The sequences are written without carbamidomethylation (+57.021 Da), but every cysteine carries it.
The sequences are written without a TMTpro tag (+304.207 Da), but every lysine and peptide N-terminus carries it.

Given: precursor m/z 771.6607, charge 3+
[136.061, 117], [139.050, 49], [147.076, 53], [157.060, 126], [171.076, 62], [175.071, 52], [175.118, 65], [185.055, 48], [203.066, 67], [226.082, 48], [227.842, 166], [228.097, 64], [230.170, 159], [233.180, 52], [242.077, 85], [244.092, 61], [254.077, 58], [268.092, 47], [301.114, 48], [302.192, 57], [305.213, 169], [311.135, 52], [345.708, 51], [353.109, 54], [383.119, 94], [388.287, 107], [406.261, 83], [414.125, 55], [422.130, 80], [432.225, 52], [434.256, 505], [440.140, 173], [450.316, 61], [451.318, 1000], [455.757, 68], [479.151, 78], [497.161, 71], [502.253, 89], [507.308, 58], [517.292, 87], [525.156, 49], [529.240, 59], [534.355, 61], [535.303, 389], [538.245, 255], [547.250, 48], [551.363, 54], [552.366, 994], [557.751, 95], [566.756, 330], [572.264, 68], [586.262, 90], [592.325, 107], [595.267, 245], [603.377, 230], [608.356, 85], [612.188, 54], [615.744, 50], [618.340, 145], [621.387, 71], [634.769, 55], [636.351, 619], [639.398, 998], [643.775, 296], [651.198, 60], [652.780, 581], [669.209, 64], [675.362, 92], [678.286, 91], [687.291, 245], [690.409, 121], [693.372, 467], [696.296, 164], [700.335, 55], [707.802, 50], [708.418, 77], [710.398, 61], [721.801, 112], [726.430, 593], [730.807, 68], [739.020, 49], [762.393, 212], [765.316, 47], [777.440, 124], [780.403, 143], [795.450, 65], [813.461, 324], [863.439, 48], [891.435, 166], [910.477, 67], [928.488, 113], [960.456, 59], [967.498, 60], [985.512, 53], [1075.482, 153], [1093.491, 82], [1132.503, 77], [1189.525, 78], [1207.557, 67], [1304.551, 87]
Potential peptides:
1. ETTGS[Phospho]ES[Phospho]DGGDSSSTK - 65%
2. ETTGSES[Phospho]DGGDS[Phospho]SSTK - 30%
These differ only in where the modification sits.
Protein match: SH3 domain-containing kinase-binding protein 1 (SH3KBP1, Q96B97); Protein positions: 177-192; Taxon: Homo sapiens
Fragment annotation (top candidate):
* 147.076 = internal-SS-CO
* 157.060 = internal-SS-H2O
* 175.071 = internal-SS
* 185.055 = internal-DS-H2O
* 203.066 = internal-DS
* 305.213 = cleaved tag
* 406.261 = a1
* 434.256 = b1
* 451.318 = y1
* 507.308 = a2
* 517.292 = b2-H2O
* 534.355 = y2-H2O
* 535.303 = b2
* 552.366 = y2
* 608.356 = a3
* 618.340 = b3-H2O
* 621.387 = y3-H2O
* 636.351 = b3
* 639.398 = y3
* 675.362 = b4-H2O
* 693.372 = b4
* 708.418 = y4-H2O
* 726.430 = y4
* 762.393 = b5-H3PO4
* 795.450 = y5-H2O
* 813.461 = y5
* 891.435 = b6-H3PO4
* 910.477 = y6-H2O
* 928.488 = y6
* 967.498 = y7-H2O
* 985.512 = y7

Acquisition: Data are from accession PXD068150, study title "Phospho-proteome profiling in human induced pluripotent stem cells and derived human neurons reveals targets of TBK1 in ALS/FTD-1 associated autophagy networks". Material from Homo sapiens was analysed. Conditions of this sample: method: TMTpro 18-plex, Orbitrap HCD MS2. The proteins had been digested by trypsin. For these spectra the fragmentation method was HCD.